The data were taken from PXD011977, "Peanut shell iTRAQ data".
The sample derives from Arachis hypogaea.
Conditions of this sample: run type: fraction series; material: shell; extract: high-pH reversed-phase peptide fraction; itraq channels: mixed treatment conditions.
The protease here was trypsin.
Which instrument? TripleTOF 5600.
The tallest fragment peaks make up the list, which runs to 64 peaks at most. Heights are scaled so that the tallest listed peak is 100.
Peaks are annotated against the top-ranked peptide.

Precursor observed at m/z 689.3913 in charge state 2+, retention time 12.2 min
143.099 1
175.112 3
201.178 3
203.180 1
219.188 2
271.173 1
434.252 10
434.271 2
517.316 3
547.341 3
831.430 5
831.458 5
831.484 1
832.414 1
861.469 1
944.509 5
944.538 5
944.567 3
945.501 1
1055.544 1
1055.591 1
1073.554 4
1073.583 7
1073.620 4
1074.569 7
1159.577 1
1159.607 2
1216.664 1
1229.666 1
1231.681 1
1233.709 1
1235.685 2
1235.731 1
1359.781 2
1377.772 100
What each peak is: y5 = 517.316, y9 = 831.430, y10 +I = 944.509, b1 +(+304.21)-E = 434.252, b2 +I = 547.341, b6 = 861.469, y2-17 = 271.173, parent = 1377.772
Best match: (+304.21)-EIGGAEAASLR
Probability correct: 90%
Formula: C51[13C]7H100N17[15N]O20
Explained intensity: 66%
Bond coverage: 3 of 10
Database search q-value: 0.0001
Measured neutral mass: 1376.768 Da
Order not fixed by the main ion series: G3-E6, A7-R11